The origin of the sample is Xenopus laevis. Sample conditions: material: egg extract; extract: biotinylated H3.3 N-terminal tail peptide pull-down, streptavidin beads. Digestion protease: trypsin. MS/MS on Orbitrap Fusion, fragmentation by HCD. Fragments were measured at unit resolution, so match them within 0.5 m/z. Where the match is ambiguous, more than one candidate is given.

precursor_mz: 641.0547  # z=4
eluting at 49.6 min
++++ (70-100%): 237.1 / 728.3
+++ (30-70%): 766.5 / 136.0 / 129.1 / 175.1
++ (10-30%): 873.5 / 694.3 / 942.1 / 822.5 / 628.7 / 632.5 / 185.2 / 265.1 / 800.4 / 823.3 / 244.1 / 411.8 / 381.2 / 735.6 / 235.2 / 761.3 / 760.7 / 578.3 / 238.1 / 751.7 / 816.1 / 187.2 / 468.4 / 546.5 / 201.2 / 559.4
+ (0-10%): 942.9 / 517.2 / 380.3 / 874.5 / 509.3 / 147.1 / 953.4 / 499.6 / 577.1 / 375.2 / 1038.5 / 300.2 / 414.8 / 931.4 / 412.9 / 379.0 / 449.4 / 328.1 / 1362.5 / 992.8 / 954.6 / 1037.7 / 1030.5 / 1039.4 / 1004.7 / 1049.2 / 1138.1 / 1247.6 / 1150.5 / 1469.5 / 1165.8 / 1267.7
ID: TYDPTTHFETTCNDIKDIYKR
Confidence in the match: almost certain
Mods: none
Chemical formula: C112H169N29O38S
Theoretical neutral mass: 2560.1904 Da
Bond coverage: 12 of 20
Neutral mass: 2560.190 Da
Peak labels: 175.1 -> y_1, 694.3 -> y_5, 822.5 -> y_6, 411.8 -> y_6++, 468.4 -> y_7++, 1267.7 -> y_10, 735.6 -> y_12++, 800.4 -> y_13++, 873.5 -> y_14++, 942.1 -> y_15++, 628.7 -> y_15+++, 992.8 -> y_16++, 728.3 -> y_18+++, 766.5 -> y_19+++, 265.1 -> b_2, 380.3 -> b_3, 578.3 -> b_5, 237.1 -> a_2, 136.0 -> Y immonium, 823.3 -> y_6 isotope